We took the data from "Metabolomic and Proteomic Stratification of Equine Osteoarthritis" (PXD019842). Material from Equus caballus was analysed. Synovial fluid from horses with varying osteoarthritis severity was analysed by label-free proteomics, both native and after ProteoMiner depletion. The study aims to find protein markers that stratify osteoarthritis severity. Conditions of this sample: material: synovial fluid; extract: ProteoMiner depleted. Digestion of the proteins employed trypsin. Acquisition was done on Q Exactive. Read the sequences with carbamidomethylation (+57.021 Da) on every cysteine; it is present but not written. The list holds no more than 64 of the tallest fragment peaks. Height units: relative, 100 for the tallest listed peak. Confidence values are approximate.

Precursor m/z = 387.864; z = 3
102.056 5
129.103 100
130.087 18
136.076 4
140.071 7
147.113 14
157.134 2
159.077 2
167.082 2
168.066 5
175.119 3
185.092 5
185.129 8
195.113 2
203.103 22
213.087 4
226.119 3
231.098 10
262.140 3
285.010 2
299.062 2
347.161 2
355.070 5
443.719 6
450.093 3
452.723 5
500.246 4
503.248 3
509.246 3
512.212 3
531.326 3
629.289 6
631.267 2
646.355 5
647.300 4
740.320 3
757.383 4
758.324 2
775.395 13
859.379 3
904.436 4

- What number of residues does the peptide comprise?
  9 residues in total.

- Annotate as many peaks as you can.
  129.103 y1-H2O | 130.087 y1-NH3 | 147.113 y1 | 775.395 y6 | 443.719 y7-H2O^2+ | 102.056 E immonium | 185.092 b3-H2O^2+ | 452.723 y7^2+ | 904.436 y7 | 757.383 y6-H2O | 531.326 y4

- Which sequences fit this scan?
  KEEDEQQKK, confident

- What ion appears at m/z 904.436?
  At m/z 904.436 the ion is y7, which denotes the last 7 residues (EDEQQKK), charge 1+.

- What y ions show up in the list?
  y1, y4, y6 and y7.